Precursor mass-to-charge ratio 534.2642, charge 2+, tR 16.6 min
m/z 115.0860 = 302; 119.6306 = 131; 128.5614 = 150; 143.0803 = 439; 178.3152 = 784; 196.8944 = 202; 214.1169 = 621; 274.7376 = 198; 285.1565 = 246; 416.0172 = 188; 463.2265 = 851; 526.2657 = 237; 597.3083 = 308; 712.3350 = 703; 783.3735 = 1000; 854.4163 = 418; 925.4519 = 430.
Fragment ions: 115.0860 = a2; 143.0803 = b2; 214.1169 = b3; 285.1565 = b4; 463.2265 = y11++; 526.2657 = y6; 597.3083 = y7; 712.3350 = y8; 783.3735 = y9; 854.4163 = y10; 925.4519 = y11
Best match: AAAAADAAGHGGK
Reliability: near certain, 99%
PTMs: none
Chemical formula: C43H70N16O16
Mass error: -1.6 ppm
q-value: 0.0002
Measured neutral mass: 1066.514 Da
Termini: one end was not made by the enzyme
Order taken from the database: A8-K13

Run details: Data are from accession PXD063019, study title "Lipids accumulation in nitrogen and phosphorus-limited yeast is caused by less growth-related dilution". The study's record names Yarrowia lipolytica and Rhodotorula toruloides. Conditions of this sample: strain: IFO0880; material: cells; method: label-free data-dependent acquisition, Orbitrap Fusion Lumos. The peptides come from proteins digested with trypsin. The data were collected using HCD fragmentation.